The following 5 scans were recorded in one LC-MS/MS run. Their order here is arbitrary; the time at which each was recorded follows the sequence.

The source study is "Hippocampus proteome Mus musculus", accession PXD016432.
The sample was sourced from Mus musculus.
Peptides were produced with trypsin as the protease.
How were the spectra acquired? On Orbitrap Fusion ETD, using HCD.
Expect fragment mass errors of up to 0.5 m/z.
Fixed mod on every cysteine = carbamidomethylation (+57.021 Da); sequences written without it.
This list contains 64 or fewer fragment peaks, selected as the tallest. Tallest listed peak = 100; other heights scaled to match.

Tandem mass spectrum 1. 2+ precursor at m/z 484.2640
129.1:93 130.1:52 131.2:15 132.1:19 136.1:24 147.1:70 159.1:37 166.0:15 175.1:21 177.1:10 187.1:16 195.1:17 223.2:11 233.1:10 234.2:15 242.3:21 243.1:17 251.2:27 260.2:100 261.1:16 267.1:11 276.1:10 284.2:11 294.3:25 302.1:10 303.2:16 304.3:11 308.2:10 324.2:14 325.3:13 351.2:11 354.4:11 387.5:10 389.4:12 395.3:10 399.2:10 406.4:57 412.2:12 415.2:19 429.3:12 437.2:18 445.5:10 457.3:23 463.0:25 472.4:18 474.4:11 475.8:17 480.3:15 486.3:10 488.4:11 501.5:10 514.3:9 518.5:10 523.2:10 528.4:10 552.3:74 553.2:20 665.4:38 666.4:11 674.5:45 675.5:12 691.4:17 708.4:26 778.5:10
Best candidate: (+43.01)-IHGEIDIK, probability 85%; anything else, probability 15%
Fragment ions:
| m/z | ion |
|---|---|
| 260.2 | y2 |
| 129.1 | a1 |
| 147.1 | y1 |
| 406.4 | y7^2 |
| 674.5 | y6 |
| 708.4 | b6 |
| 294.3 | b2 |
| 242.3 | y2-18 |
| 480.3 | b4 |
| 675.5 | y6+i |
| 488.4 | y4 |
| 351.2 | b3 |
| 276.1 | b2-18 |
tR = 37.7 min

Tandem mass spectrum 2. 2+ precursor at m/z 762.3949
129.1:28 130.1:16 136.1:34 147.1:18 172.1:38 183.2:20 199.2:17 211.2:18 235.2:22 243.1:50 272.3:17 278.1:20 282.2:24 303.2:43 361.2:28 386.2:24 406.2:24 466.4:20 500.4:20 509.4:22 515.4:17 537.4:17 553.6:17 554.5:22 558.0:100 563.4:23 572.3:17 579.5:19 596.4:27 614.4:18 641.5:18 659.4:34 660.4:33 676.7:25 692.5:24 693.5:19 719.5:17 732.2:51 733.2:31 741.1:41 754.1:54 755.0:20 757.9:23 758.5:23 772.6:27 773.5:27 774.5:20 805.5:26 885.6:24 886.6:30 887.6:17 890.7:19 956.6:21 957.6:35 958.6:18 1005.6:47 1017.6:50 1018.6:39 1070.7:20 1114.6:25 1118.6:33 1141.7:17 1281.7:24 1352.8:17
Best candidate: (+43.01)-QAYIDKLEELMK, probability 90%
Fragment ions:
| m/z | ion |
|---|---|
| 243.1 | b2 |
| 1005.6 | y8 |
| 172.1 | b1 |
| 136.1 | immonium Y |
| 1118.6 | y9 |
| 129.1 | y1-18 |
| 406.2 | b3 |
| 1281.7 | y10 |
| 278.1 | y2 |
| 890.7 | y7 |
| 641.5 | y10^2 |
| 147.1 | y1 |
| 1352.8 | y11 |
tR = 65.6 min

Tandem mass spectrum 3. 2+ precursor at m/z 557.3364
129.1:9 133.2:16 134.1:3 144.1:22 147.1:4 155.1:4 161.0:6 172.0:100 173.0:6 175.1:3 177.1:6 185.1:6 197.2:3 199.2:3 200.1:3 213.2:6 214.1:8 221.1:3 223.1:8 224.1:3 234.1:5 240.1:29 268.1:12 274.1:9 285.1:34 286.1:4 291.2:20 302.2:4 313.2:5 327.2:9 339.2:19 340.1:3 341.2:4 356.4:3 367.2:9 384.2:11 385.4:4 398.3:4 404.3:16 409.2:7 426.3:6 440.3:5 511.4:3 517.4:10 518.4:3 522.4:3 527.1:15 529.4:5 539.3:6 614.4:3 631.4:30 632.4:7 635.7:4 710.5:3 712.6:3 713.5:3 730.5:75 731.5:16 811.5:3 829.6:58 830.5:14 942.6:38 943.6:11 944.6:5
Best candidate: (+43.01)-QIVVNLLGSK, probability 90%
Fragment ions:
| m/z | ion |
|---|---|
| 172.0 | b1 |
| 730.5 | y7 |
| 829.6 | y8 |
| 942.6 | y9 |
| 285.1 | b2 |
| 631.4 | y6 |
| 144.1 | a1 |
| 291.2 | y3 |
| 731.5 | y7+i |
| 404.3 | y4 |
| 830.5 | y8+i |
| 268.1 | b2-17 |
| 384.2 | b3 |
| 943.6 | y9+i |
| 517.4 | y5 |
| 129.1 | y1-18 |
| 274.1 | y3-17 |
| 367.2 | b3-17 |
| 632.4 | y6+i |
| 234.1 | y2 |
| 147.1 | y1 |
| 713.5 | y7-17 |
| 710.5 | b6 |
| 614.4 | y6-17 |
| 712.6 | y7-18 |
| 811.5 | y8-18 |
| 518.4 | y5+i |
tR = 62.1 min

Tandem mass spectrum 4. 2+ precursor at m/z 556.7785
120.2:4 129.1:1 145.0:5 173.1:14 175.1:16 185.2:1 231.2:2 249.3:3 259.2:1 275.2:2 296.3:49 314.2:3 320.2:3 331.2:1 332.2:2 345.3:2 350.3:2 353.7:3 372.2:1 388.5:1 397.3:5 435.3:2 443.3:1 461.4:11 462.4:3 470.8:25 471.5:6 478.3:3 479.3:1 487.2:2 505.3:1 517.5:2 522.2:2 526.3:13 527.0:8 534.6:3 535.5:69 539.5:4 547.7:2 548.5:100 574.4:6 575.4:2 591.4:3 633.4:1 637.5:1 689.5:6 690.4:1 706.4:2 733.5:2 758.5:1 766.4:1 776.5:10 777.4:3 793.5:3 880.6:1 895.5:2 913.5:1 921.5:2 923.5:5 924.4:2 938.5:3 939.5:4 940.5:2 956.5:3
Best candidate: (+43.01)-EFSDIFRR, probability 90%
Fragment ions:
| m/z | ion |
|---|---|
| 296.3 | y4^2 |
| 470.8 | y7^2 |
| 175.1 | y1 |
| 173.1 | b1 |
| 461.4 | y3-17 or b7-17^2 |
| 776.5 | y6-17 |
| 689.5 | y5-17 |
| 574.4 | y4-17 |
| 145.0 | a1 |
| 923.5 | y7-17 |
| 397.3 | y6^2 |
| 120.2 | immonium F |
| 320.2 | b2 |
| 793.5 | y6 |
| 938.5 | b7 |
| 777.4 | y6-17+i |
| 314.2 | y2-17 |
| 591.4 | y4 |
| 478.3 | y3 |
| 353.7 | y5^2 |
| 924.4 | y7-17+i |
| 921.5 | b7-17 |
| 575.4 | y4-17+i |
| 522.2 | b4 |
| 690.4 | y5-17+i |
tR = 51.7 min

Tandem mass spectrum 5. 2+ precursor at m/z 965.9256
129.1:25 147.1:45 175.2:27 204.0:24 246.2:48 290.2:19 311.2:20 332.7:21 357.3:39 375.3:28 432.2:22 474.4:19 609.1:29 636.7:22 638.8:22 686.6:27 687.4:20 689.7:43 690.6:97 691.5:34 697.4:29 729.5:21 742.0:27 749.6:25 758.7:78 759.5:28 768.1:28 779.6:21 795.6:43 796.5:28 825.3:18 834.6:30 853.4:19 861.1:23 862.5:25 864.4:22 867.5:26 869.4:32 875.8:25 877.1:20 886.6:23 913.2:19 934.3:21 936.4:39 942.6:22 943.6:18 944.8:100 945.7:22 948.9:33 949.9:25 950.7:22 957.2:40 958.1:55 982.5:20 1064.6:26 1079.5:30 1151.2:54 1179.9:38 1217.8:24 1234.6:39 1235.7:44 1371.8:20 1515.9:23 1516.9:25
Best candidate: (+43.01)-CEVQHGIDDSSDAVEVK, probability 90%
Fragment ions:
| m/z | ion |
|---|---|
| 246.2 | y2 |
| 147.1 | y1 |
| 957.2 | precursor-18^2 |
| 1234.6 | y12 |
| 834.6 | y8 |
| 1079.5 | b9-18 |
| 697.4 | b5 |
| 375.3 | y3 |
| 686.6 | y13^2 |
| 1064.6 | y10 |
| 867.5 | b7 |
| 129.1 | y1-18 |
| 204.0 | b1 |
| 864.4 | y16^2 |
| 432.2 | b3 |
| 729.5 | b13^2 or y7-18 |
| 1371.8 | y13 |
| 982.5 | b8 |
| 474.4 | y4 |
tR = 35.8 min